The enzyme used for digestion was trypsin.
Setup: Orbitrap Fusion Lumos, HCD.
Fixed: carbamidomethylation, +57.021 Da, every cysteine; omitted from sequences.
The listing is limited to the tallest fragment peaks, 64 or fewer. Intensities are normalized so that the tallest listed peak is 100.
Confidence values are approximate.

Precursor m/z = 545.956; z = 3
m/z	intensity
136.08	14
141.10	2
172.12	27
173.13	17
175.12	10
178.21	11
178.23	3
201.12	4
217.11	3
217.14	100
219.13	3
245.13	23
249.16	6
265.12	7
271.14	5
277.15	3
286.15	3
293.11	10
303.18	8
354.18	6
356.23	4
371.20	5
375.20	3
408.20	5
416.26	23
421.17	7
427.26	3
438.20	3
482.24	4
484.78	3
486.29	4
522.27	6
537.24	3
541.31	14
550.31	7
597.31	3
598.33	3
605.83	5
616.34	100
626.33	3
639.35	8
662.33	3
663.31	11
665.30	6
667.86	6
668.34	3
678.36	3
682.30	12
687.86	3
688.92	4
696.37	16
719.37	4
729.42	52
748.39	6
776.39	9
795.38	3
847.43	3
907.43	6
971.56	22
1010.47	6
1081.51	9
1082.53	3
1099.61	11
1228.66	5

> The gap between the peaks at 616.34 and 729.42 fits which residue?
A difference of 113.08 is observed; it matches leucine or isoleucine (L/I), residue mass 113.08.

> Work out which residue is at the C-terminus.
Arginine (R)

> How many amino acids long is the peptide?
12 residues.

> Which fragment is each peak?
175.12	y(1) +R
303.18	y(2) +Q
416.26	y(3) +L
616.34	y(5) +AE
729.42	y(6) +I
971.56	y(7) +K[GG]
486.29	y(7)++
1099.61	y(8) +Q
550.31	y(8)++
1228.66	y(9) +E
696.37	y(10)++ +Y
245.13	b(2) +MI
408.20	b(3) +Y
537.24	b(4) +E
665.30	b(5) +Q
907.43	b(6) +K[GG]
286.15	y(2)-NH3
598.33	y(5)-H2O
541.31	y(8)-H2O++
605.83	y(9)-H2O++
687.86	y(10)-NH3++
217.14	a(2)
249.16	internal IY-CO
265.12	internal YE-CO
277.15	internal IY
293.11	internal YE
356.23	internal K[GG]I
371.20	internal QK[GG]
421.17	internal YEQ
427.26	internal K[GG]IA
663.31	internal YEQK[GG]
136.08	imm(Y)

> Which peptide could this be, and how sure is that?
MIYEQK[GG]IAELQR - confident, 99%

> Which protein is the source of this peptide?
Ubiquitin carboxyl-terminal hydrolase isozyme L5 (UCHL5, Q9Y5K5), residues 229 to 240.